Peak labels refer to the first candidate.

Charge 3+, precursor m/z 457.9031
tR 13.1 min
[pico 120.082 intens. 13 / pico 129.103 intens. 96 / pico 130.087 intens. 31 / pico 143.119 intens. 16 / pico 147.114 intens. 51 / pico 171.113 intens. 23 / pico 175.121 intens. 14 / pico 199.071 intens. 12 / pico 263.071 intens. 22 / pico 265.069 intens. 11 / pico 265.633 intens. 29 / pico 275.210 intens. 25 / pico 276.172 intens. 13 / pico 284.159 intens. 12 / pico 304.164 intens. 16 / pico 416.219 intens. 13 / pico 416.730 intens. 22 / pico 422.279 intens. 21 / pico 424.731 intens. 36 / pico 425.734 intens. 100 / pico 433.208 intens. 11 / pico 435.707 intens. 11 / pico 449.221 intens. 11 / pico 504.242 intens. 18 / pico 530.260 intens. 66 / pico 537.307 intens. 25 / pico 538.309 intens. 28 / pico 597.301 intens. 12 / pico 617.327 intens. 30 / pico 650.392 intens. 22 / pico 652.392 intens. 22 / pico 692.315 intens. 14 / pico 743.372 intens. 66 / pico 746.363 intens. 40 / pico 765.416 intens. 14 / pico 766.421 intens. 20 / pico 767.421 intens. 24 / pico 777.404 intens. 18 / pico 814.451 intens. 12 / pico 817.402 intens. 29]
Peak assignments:
175.121,y1
304.164,y2
433.208,y3
530.260,y4
265.633,y4^2
743.372,b7
597.301,b5-H2O
Peptide: RLEESAGVPEER (high)
Modified residues: none
Molecular formula: C56H94N18O22
Precursor mass error: +6.2 ppm
Explained intensity: 20%
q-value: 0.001
Protein: Two-component system response regulator (C3Y92_18975, A0A4P6HUN4)
Measured neutral mass: 1370.687 Da
Apparently also in the isolation window: M[Oxidation]DIDFKK [z=2] - y1 147.114, b2 263.071, y2 275.210, y3 422.279, y4 537.307, y5 650.392, y6 765.416

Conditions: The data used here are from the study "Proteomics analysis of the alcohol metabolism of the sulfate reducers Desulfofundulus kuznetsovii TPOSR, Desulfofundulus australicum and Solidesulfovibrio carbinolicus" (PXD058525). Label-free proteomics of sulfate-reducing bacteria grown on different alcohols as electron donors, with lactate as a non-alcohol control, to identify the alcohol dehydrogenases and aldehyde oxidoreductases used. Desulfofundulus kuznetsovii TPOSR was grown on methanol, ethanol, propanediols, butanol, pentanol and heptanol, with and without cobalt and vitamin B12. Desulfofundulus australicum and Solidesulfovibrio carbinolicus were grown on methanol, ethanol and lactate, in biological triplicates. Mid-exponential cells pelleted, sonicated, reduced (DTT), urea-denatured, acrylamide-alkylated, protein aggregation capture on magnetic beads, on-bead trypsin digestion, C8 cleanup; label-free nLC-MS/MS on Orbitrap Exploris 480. Cleavage enzyme: trypsin. Tandem mass spectra were obtained on Orbitrap Exploris 480 by means of HCD fragmentation.